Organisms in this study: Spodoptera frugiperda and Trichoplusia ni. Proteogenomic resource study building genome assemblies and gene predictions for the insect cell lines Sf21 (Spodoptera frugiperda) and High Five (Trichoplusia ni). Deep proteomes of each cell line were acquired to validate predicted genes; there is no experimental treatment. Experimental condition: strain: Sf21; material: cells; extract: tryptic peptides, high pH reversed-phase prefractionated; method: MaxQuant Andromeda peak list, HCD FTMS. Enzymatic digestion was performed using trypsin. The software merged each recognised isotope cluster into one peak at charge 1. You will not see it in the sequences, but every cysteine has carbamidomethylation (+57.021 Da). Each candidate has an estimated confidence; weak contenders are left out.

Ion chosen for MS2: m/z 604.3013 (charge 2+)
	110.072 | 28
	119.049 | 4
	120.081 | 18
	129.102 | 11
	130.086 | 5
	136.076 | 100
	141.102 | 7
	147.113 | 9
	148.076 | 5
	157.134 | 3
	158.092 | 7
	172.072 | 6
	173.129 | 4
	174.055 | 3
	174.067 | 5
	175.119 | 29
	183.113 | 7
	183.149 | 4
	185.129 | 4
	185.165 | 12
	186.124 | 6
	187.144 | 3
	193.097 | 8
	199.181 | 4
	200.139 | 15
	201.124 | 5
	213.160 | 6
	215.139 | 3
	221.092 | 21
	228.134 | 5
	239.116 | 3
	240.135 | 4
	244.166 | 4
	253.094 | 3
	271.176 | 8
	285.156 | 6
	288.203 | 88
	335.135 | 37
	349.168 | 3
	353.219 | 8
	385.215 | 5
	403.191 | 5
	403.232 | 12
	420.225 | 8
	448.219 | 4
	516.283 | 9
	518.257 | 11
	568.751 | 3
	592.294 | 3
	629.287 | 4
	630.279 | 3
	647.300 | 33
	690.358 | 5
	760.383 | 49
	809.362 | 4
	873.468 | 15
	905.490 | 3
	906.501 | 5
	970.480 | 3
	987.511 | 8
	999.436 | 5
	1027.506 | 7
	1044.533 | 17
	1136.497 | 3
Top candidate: YGNLLEDDLR, probability 99%
Mods: none; Formula: C52H82N14O19; Matched intensity: 69%; Measured neutral mass: 1206.588 Da; Order not fixed by the main ion series: none
Marked peaks:
	110.072 | 28 "unassigned"
	119.049 | 4 "unassigned"
	120.081 | 18 "unassigned"
	129.102 | 11 "unassigned"
	130.086 | 5 "unassigned"
	136.076 | 100 "imm. Y"
	141.102 | 7 "unassigned"
	147.113 | 9 "unassigned"
	148.076 | 5 "unassigned"
	157.134 | 3 "unassigned"
	158.092 | 7 "y1-17"
	172.072 | 6 "int(GN)"
	173.129 | 4 "unassigned"
	174.055 | 3 "unassigned"
	174.067 | 5 "unassigned"
	175.119 | 29 "y1"
	183.113 | 7 "unassigned"
	183.149 | 4 "unassigned"
	185.129 | 4 "unassigned"
	185.165 | 12 "unassigned"
	186.124 | 6 "unassigned"
	187.144 | 3 "unassigned"
	193.097 | 8 "a2"
	199.181 | 4 "unassigned"
	200.139 | 15 "int(NL-28)"
	201.124 | 5 "unassigned"
	213.160 | 6 "unassigned"
	215.139 | 3 "unassigned"
	221.092 | 21 "b2"
	228.134 | 5 "int(NL)"
	239.116 | 3 "unassigned"
	240.135 | 4 "unassigned"
	244.166 | 4 "unassigned"
	253.094 | 3 "unassigned"
	271.176 | 8 "y2-17"
	285.156 | 6 "int(GNL)"
	288.203 | 88 "y2"
	335.135 | 37 "b3"
	349.168 | 3 "unassigned"
	353.219 | 8 "unassigned"
	385.215 | 5 "y3-18"
	403.191 | 5 "unassigned"
	403.232 | 12 "y3"
	420.225 | 8 "a4"
	448.219 | 4 "b4"
	516.283 | 9 "unassigned"
	518.257 | 11 "y4"
	568.751 | 3 "unassigned"
	592.294 | 3 "unassigned"
	629.287 | 4 "y5-18"
	630.279 | 3 "y5-17"
	647.300 | 33 "y5"
	690.358 | 5 "unassigned"
	760.383 | 49 "y6"
	809.362 | 4 "unassigned"
	873.468 | 15 "y7"
	905.490 | 3 "unassigned"
	906.501 | 5 "unassigned"
	970.480 | 3 "y8-17"
	987.511 | 8 "y8"
	999.436 | 5 "unassigned"
	1027.506 | 7 "y9-17"
	1044.533 | 17 "y9"
	1136.497 | 3 "unassigned"